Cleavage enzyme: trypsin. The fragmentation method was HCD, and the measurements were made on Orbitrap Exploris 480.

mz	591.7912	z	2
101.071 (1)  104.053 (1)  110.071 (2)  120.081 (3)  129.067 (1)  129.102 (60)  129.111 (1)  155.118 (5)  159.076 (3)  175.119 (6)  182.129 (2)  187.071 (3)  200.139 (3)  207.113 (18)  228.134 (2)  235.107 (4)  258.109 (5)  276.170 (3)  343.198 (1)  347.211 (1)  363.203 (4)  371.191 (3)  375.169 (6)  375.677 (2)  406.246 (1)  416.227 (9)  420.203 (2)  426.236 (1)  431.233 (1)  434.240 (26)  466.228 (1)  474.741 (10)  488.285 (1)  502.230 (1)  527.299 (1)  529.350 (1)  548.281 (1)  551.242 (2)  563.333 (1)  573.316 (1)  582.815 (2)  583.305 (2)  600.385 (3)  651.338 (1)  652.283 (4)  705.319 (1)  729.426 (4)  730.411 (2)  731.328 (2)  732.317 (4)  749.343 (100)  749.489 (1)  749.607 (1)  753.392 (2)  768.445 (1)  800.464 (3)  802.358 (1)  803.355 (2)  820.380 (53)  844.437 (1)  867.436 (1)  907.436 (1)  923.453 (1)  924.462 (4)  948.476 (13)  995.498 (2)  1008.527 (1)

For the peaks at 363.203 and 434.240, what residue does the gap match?
The gap amounts to 71.037; the matching residue is alanine (A) at residue mass 71.037.

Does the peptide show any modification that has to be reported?
No modifications to list.

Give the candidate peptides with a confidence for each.
1) SFKAPTMMNR (very high)

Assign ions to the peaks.
749.343 (y6), 820.380 (y7), 434.240 (b4), 207.113 (a2), 948.476 (y8), 474.741 (y8²⁺), 416.227 (b4-H2O), 175.119 (y1), 732.317 (y6-NH3), 363.203 (b3), 235.107 (b2), 276.170 (internal FK), 200.139 (internal KA), 120.081 (immonium F), 803.355 (y7-NH3), 551.242 (y4), 731.328 (y6-H2O), 420.203 (y3), 406.246 (a4), 548.281 (y9²⁺), 104.053 (immonium M), 466.228 (y8-NH3²⁺), 347.211 (internal FKA)

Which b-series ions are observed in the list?
b2, b3 and b4.

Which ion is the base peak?
m/z: 749.343 | Ion: y6 | Description: the last 6 residues (PTMMNR), charge 1+

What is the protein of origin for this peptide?
Vitamin B12-dependent ribonucleotide reductase (Amuc_1970, B2UNR7), residues 647 to 656.